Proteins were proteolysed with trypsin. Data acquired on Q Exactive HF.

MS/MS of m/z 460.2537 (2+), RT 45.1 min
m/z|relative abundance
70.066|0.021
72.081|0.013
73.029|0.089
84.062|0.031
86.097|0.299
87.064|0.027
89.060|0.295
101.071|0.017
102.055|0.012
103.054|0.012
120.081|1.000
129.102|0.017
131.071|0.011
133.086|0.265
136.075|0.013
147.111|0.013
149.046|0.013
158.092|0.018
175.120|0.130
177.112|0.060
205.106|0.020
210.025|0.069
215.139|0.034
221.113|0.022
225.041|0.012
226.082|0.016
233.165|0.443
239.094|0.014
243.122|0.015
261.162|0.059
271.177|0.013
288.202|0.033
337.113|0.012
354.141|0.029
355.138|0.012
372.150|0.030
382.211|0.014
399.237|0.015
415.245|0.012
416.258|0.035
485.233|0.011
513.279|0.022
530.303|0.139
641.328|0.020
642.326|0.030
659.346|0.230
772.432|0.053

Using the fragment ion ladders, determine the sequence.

For precursor m/z 460.2537 and charge 2+: neutral mass 918.493 Da.

With water plus a proton (19.018) as the starting point, the y ladder from the C-terminus reads:
y1 175.120: +156.102 = R
y2 288.202: +113.082 = L/I
y3 416.258: +128.056 = Q
y4 530.303: +114.045 = N
y5 659.346: +129.043 = E
y6 772.432: +113.086 = L/I
What remains between the final y ion and the whole peptide (MH+)? 147.07 = F

The sequence assigned to this spectrum is FLENQIR, and its computed mass is 918.492 Da. The steps do not tell L from I, so the letters chosen there are not shown by the ladders.

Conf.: firm
Interpreted peaks:
86.097: imm(L/I)
101.071: imm(Q)
102.055: imm(E)
120.081: imm(F)
158.092: y1-NH3
175.120: y1
233.165: a2
261.162: b2
271.177: y2-NH3
288.202: y2
354.141: int. ENQ-H2O
372.150: int. ENQ
399.237: y3-NH3
416.258: y3
485.233: int. LENQ
513.279: y4-NH3
530.303: y4
641.328: y5-H2O
642.326: y5-NH3
659.346: y5
772.432: y6